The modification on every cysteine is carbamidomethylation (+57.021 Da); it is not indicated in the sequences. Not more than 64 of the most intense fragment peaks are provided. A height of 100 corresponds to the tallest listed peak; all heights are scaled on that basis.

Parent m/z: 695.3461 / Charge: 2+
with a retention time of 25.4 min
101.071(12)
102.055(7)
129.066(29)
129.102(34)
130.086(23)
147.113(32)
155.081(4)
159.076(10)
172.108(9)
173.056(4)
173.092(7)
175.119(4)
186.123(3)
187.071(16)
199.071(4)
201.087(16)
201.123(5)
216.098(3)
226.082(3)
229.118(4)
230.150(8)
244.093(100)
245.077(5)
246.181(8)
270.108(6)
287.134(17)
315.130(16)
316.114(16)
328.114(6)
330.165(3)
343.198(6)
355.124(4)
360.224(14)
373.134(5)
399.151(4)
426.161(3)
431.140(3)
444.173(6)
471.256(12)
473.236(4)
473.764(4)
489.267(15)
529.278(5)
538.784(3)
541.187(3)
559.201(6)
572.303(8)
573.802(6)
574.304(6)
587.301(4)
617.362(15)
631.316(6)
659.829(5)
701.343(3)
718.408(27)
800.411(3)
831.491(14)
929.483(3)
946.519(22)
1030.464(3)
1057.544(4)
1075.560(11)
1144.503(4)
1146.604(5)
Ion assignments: 101.071 [a2], 102.055 [immonium E], 129.066 [b2], 129.102 [y1-H2O], 130.086 [y1-NH3], 147.113 [y1], 159.076 [DA-CO internal], 173.056 [GD internal], 173.092 [AE-CO internal], 187.071 [DA internal], 201.087 [AE internal], 201.123 [DL-CO internal], 216.098 [a3], 226.082 [b3-H2O], 229.118 [DL internal], 230.150 [TK internal], 244.093 [b3], 245.077 [ED internal], 246.181 [y2], 287.134 [a4], 315.130 [b4], 316.114 [DAE internal], 330.165 [DLT internal], 343.198 [y3-NH3], 360.224 [y3], 373.134 [GDAE internal], 426.161 [b5-H2O], 431.140 [DAED internal], 444.173 [b5], 471.256 [y4-H2O], 473.236 [TKEN internal], 473.764 [y8^2+], 489.267 [y4], 529.278 [y9-H2O^2+], 541.187 [b6-H2O], 559.201 [b6], 573.802 [y10^2+], 574.304 [y10^2+ iso1], 617.362 [y5], 631.316 [y11^2+], 659.829 [y12^2+], 718.408 [y6], 831.491 [y7], 946.519 [y8], 1030.464 [b10], 1057.544 [y9-H2O], 1075.560 [y9], 1144.503 [b11], 1146.604 [y10]
Hits:
- AGDAEDLTKENVK, probability 99%
Calculated monoisotopic mass: 1388.6783 Da
Explained intensity: 90%
Bonds covered: 12 of 12
Source protein: Photosystem II extrinsic protein O (psbO, P11472)
Location: 205-217
Protein's organism: Synechococcus elongatus
Observed mass: 1388.678 Da
Peptide ends: one end was not made by the enzyme
Stretches of unproven order: none

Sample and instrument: The sample derives from Synechococcus elongatus PCC 7942 = FACHB-805. Isolated thylakoid membranes digested in-solution with trypsin (Rapigest, ammonium bicarbonate), C18 StageTip desalting; nanoLC-MS/MS on a Q Exactive in data-dependent top-10 mode; label-free quantification in Progenesis QI. Conditions of this sample: strain: PCC 7942; material: isolated thylakoid membranes; genotype: wild type; medium: BG11; treatment: growth light (40 µmol photons m-2 s-1); time: 14 days. The proteins were cleaved with trypsin. These spectra were measured on Q Exactive.